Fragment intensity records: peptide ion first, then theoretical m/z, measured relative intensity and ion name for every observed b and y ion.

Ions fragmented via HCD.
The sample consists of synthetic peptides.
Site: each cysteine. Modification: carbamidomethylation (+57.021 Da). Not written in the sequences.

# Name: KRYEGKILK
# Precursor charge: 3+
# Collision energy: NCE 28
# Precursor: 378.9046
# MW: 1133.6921
Mass  norm. int.  ion
147.113  100.0  y1
260.197  43.9  y2
279.702  75.6  y5 2+
373.281  46.3  y3
381.716  48.8  b6 2+
438.259  70.8  b7 2+
494.801  43.9  b8 2+
503.806  65.9  y8 2+
558.397  19.5  y5
577.309  24.4  b4
634.331  51.2  b5
762.426  36.6  b6
875.510  17.1  b7

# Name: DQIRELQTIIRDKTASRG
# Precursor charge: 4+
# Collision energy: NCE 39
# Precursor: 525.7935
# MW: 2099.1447
Mass  norm. int.  ion
244.093  23.0  b2
319.172  9.0  y3
321.664  7.0  b5 2+
390.210  17.0  y4
445.744  8.0  y8 2+
491.257  11.0  y5
502.286  47.0  y9 2+
513.278  9.0  b4
558.828  48.0  y10 2+
570.988  7.0  b14 3+
581.999  27.0  y15 3+
609.352  100.0  y11 2+
619.352  17.0  y6
619.694  67.0  y16 3+
642.321  31.0  b5
662.380  8.0  y17 3+
673.381  27.0  y12 2+
729.923  8.0  y13 2+
734.379  12.0  y7
755.405  18.0  b6
794.444  8.0  y14 2+
883.463  6.0  b7
984.511  4.0  b8

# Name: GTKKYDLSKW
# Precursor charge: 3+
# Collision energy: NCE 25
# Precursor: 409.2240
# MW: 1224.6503
Mass  norm. int.  ion
159.076  28.0  b2
205.097  47.0  y1
289.668  11.0  b5 2+
333.192  20.0  y2
347.182  41.0  b6 2+
403.724  8.0  b7 2+
415.266  9.0  b4
420.224  41.0  y3
470.250  20.0  y7 2+
511.287  59.0  b9 2+
533.308  43.0  y4
534.298  100.0  y8 2+
578.330  7.0  b5
584.822  7.0  y9 2+
648.335  21.0  y5
693.357  14.0  b6
806.441  8.0  b7
811.398  9.0  y6
893.473  13.0  b8
939.493  7.0  y7

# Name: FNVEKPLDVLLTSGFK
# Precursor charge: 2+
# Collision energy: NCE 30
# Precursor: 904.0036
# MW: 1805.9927
Mass  norm. int.  ion
147.113  5.0  y1
262.119  68.0  b2
294.181  4.0  y2
351.203  5.0  y3
361.187  26.0  b3
438.235  8.0  y4
490.230  12.0  b4
539.282  16.0  y5
578.324  3.0  b10 2+
595.345  4.0  y11 2+
618.325  3.0  b5
652.366  10.0  y6
659.392  14.0  y12 2+
723.914  3.0  y13 2+
765.451  8.0  y7
773.448  6.0  y14 2+
830.469  4.0  y15 2+
864.519  10.0  y8
943.488  1.0  b8
979.546  7.0  y9
1042.557  4.0  b9
1092.630  5.0  y10
1155.641  3.0  b10
1189.683  100.0  y11
1268.725  1.0  b11
1317.778  15.0  y12
1446.820  9.0  y13
1545.889  3.0  y14

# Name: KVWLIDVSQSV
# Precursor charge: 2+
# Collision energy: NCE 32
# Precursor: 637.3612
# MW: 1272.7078
Mass  norm. int.  ion
118.086  38.0  y1
205.118  100.0  y2
228.171  16.0  b2
414.250  18.0  b3
420.209  9.0  y4
527.334  35.0  b4
578.822  15.0  b10 2+
640.418  67.0  b5
755.445  77.0  b6
854.513  59.0  b7
941.545  23.0  b8
1069.604  26.0  b9

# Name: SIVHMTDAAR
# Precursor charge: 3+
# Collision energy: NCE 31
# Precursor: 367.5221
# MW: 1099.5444
Mass  norm. int.  ion
175.119  20.0  y1
201.123  9.0  b2
246.156  6.0  y2
317.193  36.0  y3
392.687  4.0  b7 2+
401.187  69.0  y7 2+
432.220  16.0  y4
437.251  3.0  b4
450.721  11.0  y8 2+
507.263  6.0  y9 2+
533.268  44.0  y5
664.308  100.0  y6
801.367  7.0  y7

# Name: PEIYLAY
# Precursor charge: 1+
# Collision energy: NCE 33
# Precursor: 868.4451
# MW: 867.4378
Mass  norm. int.  ion
182.081  3.0  y1
227.103  100.0  b2
253.118  6.0  y2
340.187  92.0  b3
366.202  3.0  y3
503.250  39.0  b4
529.266  3.0  y4
616.334  9.0  b5
642.350  3.0  y5
687.371  4.0  b6